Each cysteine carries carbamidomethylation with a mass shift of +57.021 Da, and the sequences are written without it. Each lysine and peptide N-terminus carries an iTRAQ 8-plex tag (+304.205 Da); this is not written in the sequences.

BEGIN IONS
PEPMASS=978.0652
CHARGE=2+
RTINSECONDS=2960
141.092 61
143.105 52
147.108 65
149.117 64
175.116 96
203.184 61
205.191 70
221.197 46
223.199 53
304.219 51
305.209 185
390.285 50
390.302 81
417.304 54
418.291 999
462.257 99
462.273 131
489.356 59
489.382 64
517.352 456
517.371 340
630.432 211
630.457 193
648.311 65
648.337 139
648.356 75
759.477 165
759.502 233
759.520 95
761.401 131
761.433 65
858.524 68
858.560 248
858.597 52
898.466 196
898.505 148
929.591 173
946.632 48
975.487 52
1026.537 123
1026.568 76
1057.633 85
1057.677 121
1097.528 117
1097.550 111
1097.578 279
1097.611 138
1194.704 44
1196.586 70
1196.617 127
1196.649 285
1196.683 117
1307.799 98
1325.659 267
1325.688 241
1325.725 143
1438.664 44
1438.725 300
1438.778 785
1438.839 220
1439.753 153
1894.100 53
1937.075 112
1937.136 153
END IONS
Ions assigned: 175.116 = y1+, 390.302 = a1+, 418.291 = b1+, 462.273 = y4+, 489.382 = a2+, 517.371 = b2+, 630.457 = b3+, 648.337 = y6+, 759.502 = b4+, 761.401 = y7+, 858.560 = b5+, 898.466 = y8+, 929.591 = b6+, 1026.537 = y9+, 1057.677 = b7+, 1097.578 = y10+, 1194.704 = b8+, 1196.649 = y11+, 1307.799 = b9+, 1325.688 = y12+, 1438.778 = y13+
Peptide candidates:
1) LVLEVAQHLGESTVR (prob. 99%)
PTMs: only the fixed ones
Monoisotopic mass: 1954.1154 Da
Cleavages seen: 11 of 14
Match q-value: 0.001

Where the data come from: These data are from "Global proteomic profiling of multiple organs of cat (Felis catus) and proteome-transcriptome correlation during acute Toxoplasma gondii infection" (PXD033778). Species sampled: Felis catus. The sample: time: 7 days post-infection. For digestion, trypsin was used. What were the spectra measured on? TripleTOF 5600.